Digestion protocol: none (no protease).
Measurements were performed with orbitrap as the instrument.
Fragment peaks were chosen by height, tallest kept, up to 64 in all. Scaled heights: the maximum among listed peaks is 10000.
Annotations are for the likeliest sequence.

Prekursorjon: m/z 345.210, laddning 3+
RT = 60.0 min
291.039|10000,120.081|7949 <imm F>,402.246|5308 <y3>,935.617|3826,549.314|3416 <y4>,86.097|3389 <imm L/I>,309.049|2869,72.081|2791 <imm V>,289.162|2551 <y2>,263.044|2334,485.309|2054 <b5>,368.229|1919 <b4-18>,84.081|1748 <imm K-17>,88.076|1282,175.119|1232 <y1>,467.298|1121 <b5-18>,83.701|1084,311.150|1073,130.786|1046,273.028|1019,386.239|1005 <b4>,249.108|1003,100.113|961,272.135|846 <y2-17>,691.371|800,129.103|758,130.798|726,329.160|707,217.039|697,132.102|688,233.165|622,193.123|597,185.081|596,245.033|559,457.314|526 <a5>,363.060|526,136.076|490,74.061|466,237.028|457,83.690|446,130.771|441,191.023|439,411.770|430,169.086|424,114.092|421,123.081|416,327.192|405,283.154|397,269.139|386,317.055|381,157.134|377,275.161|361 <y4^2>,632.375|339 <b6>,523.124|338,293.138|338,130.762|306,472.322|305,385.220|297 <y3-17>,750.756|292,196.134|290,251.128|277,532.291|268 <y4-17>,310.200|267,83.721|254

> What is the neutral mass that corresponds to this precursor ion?
Multiplying (m/z − 1.00728) by 3 gives a neutral mass of 1032.608 Da.

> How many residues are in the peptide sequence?
Number of residues: 9.

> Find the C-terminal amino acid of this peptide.
Arginine (R).

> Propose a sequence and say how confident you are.
KGLSVFLNR
Match probability: 99%

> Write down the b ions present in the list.
b4, b5 and b6.

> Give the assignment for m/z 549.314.
The peak at m/z 549.314 is y4: the last 4 residues (FLNR), charge 1+.

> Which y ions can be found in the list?
y1, y2, y3 and y4.